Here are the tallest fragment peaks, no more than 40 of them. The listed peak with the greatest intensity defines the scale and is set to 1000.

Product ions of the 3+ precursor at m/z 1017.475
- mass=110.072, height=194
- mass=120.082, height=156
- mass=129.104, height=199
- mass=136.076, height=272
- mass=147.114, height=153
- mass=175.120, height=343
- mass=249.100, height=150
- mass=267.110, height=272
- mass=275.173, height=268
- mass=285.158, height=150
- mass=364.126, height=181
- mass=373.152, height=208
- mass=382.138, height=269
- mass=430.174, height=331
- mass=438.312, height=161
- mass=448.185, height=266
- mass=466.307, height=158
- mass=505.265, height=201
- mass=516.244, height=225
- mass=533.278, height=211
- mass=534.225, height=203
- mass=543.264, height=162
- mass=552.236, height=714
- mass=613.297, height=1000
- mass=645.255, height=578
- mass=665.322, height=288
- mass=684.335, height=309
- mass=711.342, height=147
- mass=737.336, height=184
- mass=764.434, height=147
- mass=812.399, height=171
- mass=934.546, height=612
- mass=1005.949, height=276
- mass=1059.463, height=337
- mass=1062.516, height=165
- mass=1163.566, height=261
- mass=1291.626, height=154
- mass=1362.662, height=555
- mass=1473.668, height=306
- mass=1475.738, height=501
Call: EHDLGIYIVPSEDQHQSEYVSAYDQK
Est. probability: 90%
Modified residues: none; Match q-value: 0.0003; Protein match: Xaa-Pro aminopeptidase (CAALFM_C200360CA, A0A1D8PG26); Location: 84-109; Stretches of unproven order: E1-H2, L4-G5, Y7-V9, P10-V20, S21-D24
Explained peaks:
110.072  imm H
129.104  y1-H2O
136.076  imm Y
147.114  y1
249.100  b2-H2O
267.110  b2
275.173  y2
364.126  b3-H2O
382.138  b3
534.225  b5-H2O
552.236  b5
665.322  b6
711.342  y6
1005.949  y17++

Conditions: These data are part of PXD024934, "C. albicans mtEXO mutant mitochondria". The analysed material came from Candida albicans. The sample: material: isolated mitochondria; extract: FASP trypsin digest. The proteins had been digested by trypsin. MS2 spectra: HCD, acquired on LTQ Orbitrap Elite.